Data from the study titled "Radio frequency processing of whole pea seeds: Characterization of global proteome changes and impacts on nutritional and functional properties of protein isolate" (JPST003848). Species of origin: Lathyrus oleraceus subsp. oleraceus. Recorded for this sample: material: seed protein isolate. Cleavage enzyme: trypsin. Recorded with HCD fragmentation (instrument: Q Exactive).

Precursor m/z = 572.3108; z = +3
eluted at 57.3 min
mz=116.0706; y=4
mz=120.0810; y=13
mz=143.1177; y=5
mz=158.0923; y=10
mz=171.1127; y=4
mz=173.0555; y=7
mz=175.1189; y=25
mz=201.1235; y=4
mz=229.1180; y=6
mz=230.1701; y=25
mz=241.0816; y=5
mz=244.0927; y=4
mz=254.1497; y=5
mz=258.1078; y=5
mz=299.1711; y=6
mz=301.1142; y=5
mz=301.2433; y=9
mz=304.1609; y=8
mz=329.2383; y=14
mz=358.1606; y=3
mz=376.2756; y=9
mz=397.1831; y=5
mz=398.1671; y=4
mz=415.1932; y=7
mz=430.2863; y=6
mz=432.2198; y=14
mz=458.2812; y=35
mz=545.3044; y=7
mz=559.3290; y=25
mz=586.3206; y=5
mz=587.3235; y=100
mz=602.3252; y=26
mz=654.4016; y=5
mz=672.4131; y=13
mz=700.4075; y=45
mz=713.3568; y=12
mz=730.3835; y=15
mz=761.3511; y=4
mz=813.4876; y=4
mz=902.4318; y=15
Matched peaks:
175.1189,y1
304.1609,y2
432.2198,y3
545.3044,y4
602.3252,y5
730.3835,y6
902.4318,y8
329.2383,b1
458.2812,b2
587.3235,b3
700.4075,b4
813.4876,b5
158.0923,y1-NH3
415.1932,y3-NH3
713.3568,y6-NH3
301.2433,a1
430.2863,a2
559.3290,a3
672.4131,a4
143.1177,internal LG-CO
171.1127,internal LG
173.0555,internal GD
244.0927,internal DQ
258.1078,internal QE
299.1711,internal QGI
301.1142,internal GDQ
230.1701,tag ion
Putative IDs:
#1 [TMT6plex]-VEELLGDQGIQER (near certain)
Calculated mass: 1713.9100 Da; Bonds covered: 11 of 12; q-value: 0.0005; Residues the ladder does not order: G6-D7